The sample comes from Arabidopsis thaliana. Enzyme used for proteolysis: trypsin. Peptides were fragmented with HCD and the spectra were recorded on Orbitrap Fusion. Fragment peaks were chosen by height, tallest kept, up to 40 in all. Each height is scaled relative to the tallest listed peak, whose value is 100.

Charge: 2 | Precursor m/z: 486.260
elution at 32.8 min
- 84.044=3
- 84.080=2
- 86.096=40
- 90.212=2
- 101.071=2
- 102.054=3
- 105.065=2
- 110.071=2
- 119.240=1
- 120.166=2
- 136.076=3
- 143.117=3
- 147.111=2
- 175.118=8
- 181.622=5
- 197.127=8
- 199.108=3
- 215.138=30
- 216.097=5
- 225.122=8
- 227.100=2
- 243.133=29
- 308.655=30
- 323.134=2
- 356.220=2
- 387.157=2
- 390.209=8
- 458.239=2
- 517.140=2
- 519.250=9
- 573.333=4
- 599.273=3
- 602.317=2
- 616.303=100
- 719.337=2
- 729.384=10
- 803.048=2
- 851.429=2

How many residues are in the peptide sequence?
8 residues.

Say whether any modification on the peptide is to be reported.
No, none.

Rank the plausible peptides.
1. ELIPEQSR (confidence 99%)

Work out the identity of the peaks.
616.303 y5, 86.096 imm L/I, 215.138 a2, 308.655 y5++, 243.133 b2, 729.384 y6, 519.250 y4, 390.209 y3, 225.122 b2-H2O, 175.118 y1, 216.097 int(QS), 599.273 y5-NH3, 84.044 imm E-H2O, 199.108 int(PE-CO), 102.054 a1, 101.071 imm Q, 227.100 int(PE), 356.220 b3

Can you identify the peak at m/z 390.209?
m/z 390.209 is identified as y3, representing the last 3 residues (QSR), charge 1+.

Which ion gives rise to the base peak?
mz=616.303; ion=y5; description=the last 5 residues (PEQSR), charge 1+

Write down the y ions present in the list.
y1, y3, y4, y5 and y6.